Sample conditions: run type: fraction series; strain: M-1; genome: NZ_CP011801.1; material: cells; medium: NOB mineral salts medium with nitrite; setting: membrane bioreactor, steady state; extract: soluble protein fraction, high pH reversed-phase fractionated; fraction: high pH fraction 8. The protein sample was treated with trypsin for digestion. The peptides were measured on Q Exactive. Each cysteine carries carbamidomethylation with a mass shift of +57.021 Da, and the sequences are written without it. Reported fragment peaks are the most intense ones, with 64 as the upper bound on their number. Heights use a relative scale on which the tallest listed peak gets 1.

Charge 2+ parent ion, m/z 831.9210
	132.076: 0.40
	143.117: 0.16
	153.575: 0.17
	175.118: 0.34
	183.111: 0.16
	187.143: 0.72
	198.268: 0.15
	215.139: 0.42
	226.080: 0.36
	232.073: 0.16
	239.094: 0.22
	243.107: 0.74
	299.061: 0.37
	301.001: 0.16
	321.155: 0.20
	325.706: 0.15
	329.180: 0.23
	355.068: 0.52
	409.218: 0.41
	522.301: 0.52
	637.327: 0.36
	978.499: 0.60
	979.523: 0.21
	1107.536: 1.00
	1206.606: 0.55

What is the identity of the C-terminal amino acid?
Arginine [R].

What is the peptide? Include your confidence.
TLNQVENQVDIAYR, high

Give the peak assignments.
175.118 = y1; 409.218 = y3; 522.301 = y4; 637.327 = y5; 978.499 = y8; 1107.536 = y9; 1206.606 = y10; 215.139 = b2; 329.180 = b3; 321.155 = y2-NH3; 187.143 = a2; 243.107 = internal NQ

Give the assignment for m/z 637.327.
What appears at m/z 637.327 is y5, namely the last 5 residues (DIAYR), charge 1+.